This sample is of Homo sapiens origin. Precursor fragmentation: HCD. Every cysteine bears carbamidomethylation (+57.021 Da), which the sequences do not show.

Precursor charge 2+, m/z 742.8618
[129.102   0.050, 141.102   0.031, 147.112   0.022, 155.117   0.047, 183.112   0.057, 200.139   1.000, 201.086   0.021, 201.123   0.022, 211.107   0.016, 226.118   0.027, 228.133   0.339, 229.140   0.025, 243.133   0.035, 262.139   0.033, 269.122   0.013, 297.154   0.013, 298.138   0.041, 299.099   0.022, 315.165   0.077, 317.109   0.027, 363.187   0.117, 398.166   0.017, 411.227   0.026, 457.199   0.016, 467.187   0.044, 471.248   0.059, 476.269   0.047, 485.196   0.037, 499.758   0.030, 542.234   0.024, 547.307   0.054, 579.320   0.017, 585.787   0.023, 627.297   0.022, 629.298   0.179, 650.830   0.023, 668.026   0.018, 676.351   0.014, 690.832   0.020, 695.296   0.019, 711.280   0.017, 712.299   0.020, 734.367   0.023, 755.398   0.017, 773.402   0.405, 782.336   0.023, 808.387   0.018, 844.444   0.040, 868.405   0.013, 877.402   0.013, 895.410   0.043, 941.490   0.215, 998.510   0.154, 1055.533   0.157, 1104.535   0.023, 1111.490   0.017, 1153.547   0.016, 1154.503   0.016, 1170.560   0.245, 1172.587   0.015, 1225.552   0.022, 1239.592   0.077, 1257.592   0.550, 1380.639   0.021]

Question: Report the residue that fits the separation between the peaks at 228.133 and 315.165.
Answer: The step is 87.032; serine (S) has residue mass 87.032 and matches it.

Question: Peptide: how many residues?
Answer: Number of residues: 15.

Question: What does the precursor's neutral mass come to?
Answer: A neutral mass of 1483.709 Da follows from (m/z − 1.00728) × 2.

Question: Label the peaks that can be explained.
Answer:
y1: 147.112
y2: 262.139
y3: 363.187
y4: 476.269
y5: 547.307
y6: 676.351
y7: 773.402
y8: 844.444
y9: 941.490
y9^2+: 471.248
y10: 998.510
y10^2+: 499.758
y11: 1055.533
y12: 1170.560
y12^2+: 585.787
y13: 1257.592
y13^2+: 629.298
b2: 228.133
b3: 315.165
y1-H2O: 129.102
y7-H2O: 755.398
y13-H2O: 1239.592
b2-NH3: 211.107
b3-H2O: 297.154
b3-NH3: 298.138
b8-NH3: 695.296
b12-H2O: 1104.535
a2: 200.139
int(IS-H2O): 183.112
int(EA): 201.086
int(IS): 201.123
int(GPA): 226.118
int(SN[Deamidated]GG): 317.109
int(PEAITD): 627.297
b2 iso1: 229.140

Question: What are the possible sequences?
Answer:
  NISN[Deamidated]GGPAPEAITDK | 0.99

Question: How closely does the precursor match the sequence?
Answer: With a calculated m/z of 742.8650, the error comes to -4.3 ppm.